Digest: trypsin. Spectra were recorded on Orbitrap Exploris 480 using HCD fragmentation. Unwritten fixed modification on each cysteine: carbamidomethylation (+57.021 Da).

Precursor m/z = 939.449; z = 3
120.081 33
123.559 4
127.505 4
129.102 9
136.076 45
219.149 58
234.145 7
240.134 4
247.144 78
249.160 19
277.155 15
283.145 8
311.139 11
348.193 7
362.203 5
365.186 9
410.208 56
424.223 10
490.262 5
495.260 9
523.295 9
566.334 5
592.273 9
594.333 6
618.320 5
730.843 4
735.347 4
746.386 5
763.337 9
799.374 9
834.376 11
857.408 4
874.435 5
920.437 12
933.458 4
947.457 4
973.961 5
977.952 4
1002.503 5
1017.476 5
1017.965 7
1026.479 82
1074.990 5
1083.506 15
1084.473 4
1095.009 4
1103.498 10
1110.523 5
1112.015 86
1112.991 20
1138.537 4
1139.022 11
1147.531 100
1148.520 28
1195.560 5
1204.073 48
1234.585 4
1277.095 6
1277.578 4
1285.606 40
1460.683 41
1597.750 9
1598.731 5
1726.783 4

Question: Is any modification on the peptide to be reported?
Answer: No, none.

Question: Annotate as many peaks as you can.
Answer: y2 +KS 234.145 | y3 +Q 362.203 | y4 +Q 490.262 | y5 +Q 618.320 | y6 +Q 746.386 | y7 +Q 874.435 | y8 +Q 1002.503 | y10 +TM 1234.585 | y12 +PE 1460.683 | y12^2 730.843 | y13 +H 1597.750 | y13^2 799.374 | y14 +E 1726.783 | y15^2 +I 920.437 | y16^2 +D 977.952 | y17^2 +P 1026.479 | y18^2 +N 1083.506 | y19^2 +G 1112.015 | y20^2 +A 1147.531 | y21^2 +L 1204.073 | y22^2 +Y 1285.606 | b2 +VF 247.144 | b3 +Y 410.208 | b4 +L 523.295 | b5 +A 594.333 | y6-NH3^2 365.186 | y7-NH3 857.408 | y17-H2O^2 1017.476 | y17-NH3^2 1017.965 | y18-NH3^2 1074.990 | y19-NH3^2 1103.498 | y20-H2O^2 1138.537 | y20-NH3^2 1139.022 | y21-NH3^2 1195.560 | y22-NH3^2 1277.095 | a2 219.149 | a5 566.334 | parent-H2O^3 933.458 | int(YL-CO) 249.160 | int(YL) 277.155 | int(FY-CO) 283.145 | int(FY) 311.139 | int(YLA) 348.193 | int(FYL) 424.223 | int(FYLA) 495.260 | int(PDIEH) 592.273 | immonium F 120.081 | immonium Y 136.076

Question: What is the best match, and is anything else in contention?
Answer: VFYLAGNPDIEHPETMQQQQQQKS - 99%

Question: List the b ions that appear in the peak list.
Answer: b2, b3, b4 and b5.

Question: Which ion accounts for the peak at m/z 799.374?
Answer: At m/z 799.374: y13^2, corresponding to the last 13 residues (HPETMQQQQQQKS), charge 2+.

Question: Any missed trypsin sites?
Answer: 1 in total, after K23.

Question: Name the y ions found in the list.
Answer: y2, y3, y4, y5, y6, y7, y8, y10, y12, y13, y14, y15, y16, y17, y18, y19, y20, y21 and y22.